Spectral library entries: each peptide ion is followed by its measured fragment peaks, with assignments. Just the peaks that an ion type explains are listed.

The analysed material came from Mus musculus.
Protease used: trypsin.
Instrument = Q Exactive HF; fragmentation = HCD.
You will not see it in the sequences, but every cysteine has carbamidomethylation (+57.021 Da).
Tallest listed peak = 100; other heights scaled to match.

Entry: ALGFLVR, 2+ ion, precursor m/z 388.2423
120.080 ... 62 imm F
157.133 ... 77 a2
158.092 ... 8 y1-NH3
175.118 ... 40 y1
185.127 ... 20 b2
242.148 ... 4 b3
257.160 ... 10 y2-NH3
274.186 ... 6 y2
318.179 ... 13 int(LGF)
370.245 ... 3 y3-NH3
417.250 ... 1 int(GFLV)
534.338 ... 9 y4
574.329 ... 3 y5-NH3
591.358 ... 100 y5
704.439 ... 4 y6
Posterior probability: 90%

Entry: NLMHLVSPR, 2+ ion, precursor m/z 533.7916
157.109 ... 6 y1-H2O
158.092 ... 9 y1-NH3
175.118 ... 80 y1
200.139 ... 100 a2
228.133 ... 44 b2
255.145 ... 23 y2-NH3
272.171 ... 11 y2
354.709 ... 40 y6²⁺
359.207 ... 9 y3
382.188 ... 19 int(LMH)
420.231 ... 9 y7²⁺
458.270 ... 45 y4
496.229 ... 6 b4
571.354 ... 57 y5
609.310 ... 5 b5
708.412 ... 64 y6
839.444 ... 41 y7
Posterior probability: 99%

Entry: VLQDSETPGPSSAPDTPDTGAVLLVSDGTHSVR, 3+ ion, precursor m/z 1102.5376
175.119 ... 27 y1
185.164 ... 26 a2
213.086 ... 15 int(PD)
213.159 ... 24 b2
242.149 ... 18 int(LQ)
244.092 ... 29 int(QD)
314.134 ... 16 int(PDT)
318.128 ... 10 int(SET)
331.124 ... 12 int(QDS)
339.166 ... 25 int(PGPS)
341.218 ... 17 b3
357.177 ... 23 int(LQD)
361.218 ... 13 y3
426.195 ... 16 int(PGPSS)
456.244 ... 12 b4
497.234 ... 26 int(PGPSSA)
555.237 ... 10 int(PSSAPD)
656.349 ... 78 y6
672.320 ... 16 b6
755.345 ... 26 b7-H2O
771.367 ... 19 y7
773.366 ... 28 b7
858.404 ... 90 y8
862.449 ... 10 y17²⁺
957.468 ... 69 y9
1019.017 ... 25 y20²⁺
1054.528 ... 11 y21²⁺
1070.553 ... 57 y10
1183.642 ... 56 y11
1190.088 ... 14 y24²⁺
1251.564 ... 17 b13-H2O
1258.114 ... 13 y26-H2O²⁺
1267.128 ... 100 y26²⁺
1282.708 ... 20 y12
1317.636 ... 11 y27²⁺
1353.727 ... 10 y13
1410.754 ... 15 y14
1511.810 ... 20 y15
1723.883 ... 29 y17
1824.937 ... 13 y18
2037.017 ... 34 y20
Posterior probability: 99%

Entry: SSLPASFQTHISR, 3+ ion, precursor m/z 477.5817
120.081 ... 100 imm F
147.076 ... 19 a2
157.060 ... 9 b2-H2O
158.092 ... 7 y1-NH3
175.071 ... 16 b2
175.118 ... 71 y1
238.119 ... 5 int(PAS-H2O)
256.128 ... 11 int(PAS)
262.150 ... 19 y2
270.143 ... 11 b3-H2O
375.235 ... 17 y3
488.253 ... 11 y8²⁺
512.293 ... 27 y4
523.771 ... 18 y9²⁺
572.297 ... 19 y10²⁺
613.339 ... 31 y5
741.396 ... 28 y6
888.459 ... 17 y7
975.488 ... 42 y8
1046.534 ... 23 y9
Posterior probability: 99%